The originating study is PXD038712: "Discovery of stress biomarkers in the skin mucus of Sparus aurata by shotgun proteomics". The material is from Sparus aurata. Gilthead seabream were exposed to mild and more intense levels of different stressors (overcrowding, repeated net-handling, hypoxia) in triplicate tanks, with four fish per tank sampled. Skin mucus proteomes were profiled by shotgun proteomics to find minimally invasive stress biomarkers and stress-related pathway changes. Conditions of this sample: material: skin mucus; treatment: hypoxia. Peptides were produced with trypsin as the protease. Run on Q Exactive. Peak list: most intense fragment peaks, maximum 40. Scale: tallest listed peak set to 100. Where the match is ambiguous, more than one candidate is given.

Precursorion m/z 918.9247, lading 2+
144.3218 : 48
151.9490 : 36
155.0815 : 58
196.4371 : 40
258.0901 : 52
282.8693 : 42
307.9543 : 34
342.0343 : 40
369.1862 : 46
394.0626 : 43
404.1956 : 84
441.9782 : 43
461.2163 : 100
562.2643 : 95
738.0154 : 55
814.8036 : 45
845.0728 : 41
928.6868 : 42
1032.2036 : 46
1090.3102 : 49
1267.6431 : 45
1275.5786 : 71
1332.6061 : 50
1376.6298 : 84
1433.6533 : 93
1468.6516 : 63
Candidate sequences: no confident match